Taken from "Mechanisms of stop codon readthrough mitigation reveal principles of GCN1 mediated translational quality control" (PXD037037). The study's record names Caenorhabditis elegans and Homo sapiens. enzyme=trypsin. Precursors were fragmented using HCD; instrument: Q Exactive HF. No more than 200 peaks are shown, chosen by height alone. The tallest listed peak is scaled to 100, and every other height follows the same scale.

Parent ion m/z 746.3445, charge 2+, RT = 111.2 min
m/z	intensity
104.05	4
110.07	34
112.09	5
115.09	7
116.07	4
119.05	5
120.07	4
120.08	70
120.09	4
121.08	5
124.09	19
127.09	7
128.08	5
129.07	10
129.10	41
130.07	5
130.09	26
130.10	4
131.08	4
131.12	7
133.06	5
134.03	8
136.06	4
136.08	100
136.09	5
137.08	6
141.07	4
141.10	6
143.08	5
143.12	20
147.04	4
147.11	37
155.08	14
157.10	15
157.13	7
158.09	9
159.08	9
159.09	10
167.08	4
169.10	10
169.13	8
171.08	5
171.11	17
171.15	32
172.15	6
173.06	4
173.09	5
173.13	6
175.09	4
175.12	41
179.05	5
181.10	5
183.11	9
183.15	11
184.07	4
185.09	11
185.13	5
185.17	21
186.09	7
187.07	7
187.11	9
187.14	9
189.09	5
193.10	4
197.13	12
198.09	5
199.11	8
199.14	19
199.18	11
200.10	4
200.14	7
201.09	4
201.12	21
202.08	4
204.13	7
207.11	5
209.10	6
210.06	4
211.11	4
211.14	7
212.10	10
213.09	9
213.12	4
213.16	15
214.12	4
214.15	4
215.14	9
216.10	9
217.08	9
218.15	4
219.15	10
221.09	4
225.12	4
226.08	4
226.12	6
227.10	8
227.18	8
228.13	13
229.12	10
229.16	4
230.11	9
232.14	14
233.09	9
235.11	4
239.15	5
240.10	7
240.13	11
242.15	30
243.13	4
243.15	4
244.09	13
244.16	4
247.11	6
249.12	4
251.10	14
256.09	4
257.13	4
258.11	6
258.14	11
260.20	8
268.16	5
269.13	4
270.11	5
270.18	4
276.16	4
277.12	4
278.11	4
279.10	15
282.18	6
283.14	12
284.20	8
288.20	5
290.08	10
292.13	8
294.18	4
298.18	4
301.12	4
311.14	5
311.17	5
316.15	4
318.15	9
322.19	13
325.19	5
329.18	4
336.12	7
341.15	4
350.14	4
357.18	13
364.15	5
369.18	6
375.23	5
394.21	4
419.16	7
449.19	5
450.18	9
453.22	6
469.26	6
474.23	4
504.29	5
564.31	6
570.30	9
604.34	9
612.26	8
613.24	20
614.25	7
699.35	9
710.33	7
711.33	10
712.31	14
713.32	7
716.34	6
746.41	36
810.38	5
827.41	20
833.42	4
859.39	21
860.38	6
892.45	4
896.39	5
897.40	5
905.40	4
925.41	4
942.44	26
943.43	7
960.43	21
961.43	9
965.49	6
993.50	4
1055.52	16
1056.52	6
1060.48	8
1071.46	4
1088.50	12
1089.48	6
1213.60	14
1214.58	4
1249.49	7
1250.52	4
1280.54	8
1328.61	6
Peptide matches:
#1 YDGTLDQETFFR	99%
Theoretical neutral mass: 1490.6678 Da; Bond coverage: 11 of 11; Neutral mass: 1490.674 Da; Residues whose order the peaks leave open: none
Labelled peaks: 175.12 y1, 322.19 y2, 469.26 y3, 570.30 y4, 699.35 y5, 827.41 y6, 942.44 y7, 1055.52 y8, 1213.60 y10, 1328.61 y11, 279.10 b2, 336.12 b3, 158.09 y1-NH3, 810.38 y6-NH3, 925.41 y7-NH3, 419.16 b4-H2O, 251.10 a2, 357.18 int LDQ, 112.09 imm(R-NH3), 120.08 imm(F), 136.08 imm(Y), 121.08 imm(F) iso1, 137.08 imm(Y) iso1, 943.43 y7 iso1, 1056.52 y8 iso1